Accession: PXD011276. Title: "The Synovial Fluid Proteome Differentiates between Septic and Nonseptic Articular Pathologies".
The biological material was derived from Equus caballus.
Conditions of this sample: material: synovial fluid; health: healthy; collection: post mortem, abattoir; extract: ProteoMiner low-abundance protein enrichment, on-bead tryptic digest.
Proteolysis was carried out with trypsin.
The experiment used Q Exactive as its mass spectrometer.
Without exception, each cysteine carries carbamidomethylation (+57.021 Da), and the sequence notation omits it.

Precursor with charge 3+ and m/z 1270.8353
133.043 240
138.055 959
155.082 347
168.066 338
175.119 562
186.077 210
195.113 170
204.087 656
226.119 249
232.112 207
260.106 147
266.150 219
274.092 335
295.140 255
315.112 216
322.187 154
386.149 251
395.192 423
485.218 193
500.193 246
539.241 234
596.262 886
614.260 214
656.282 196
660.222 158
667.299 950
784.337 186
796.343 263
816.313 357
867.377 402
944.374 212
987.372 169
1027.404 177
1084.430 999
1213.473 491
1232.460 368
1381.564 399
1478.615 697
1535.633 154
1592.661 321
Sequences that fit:
- CPGCGQGVQAGCPGACVEEEDGGPPAEGCAEAGGCFR, probability 0.99
Chemical formula: C149H228N48O58S6
Calculated mass: 3809.4691 Da
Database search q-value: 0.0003
From protein: Insulin-like growth factor-binding protein 6 (IGFBP6, A0A9L0RQ35)
Taxon: Equus caballus
Order not shown by the fragments: C1-G3, C4-Q6, G7-V8, A10-C12, P13-D21, P25-A26, G34-C35
Fragment annotation:
a1+: 133.043
int PG: 155.082
y1+: 175.119
int PP: 195.113
int PGA: 226.119
int CV-CO: 232.112
int CV: 260.106
int PPA: 266.150
b3+: 315.112
y2+: 322.187
int AGCP: 386.149
int PPAE: 395.192
int PGACV: 485.218
int PGCGQ: 500.193
y4+: 539.241
y5+: 596.262
int PGACVE: 614.260
b6+: 660.222
y6+: 667.299
y7+: 796.343
b8+: 816.313
y8+: 867.377
b9+: 944.374
y9+: 1027.404
y10+: 1084.430
y11+: 1213.473
b12+: 1232.460
y13+: 1381.564
y14+: 1478.615
y15+: 1535.633
y16+: 1592.661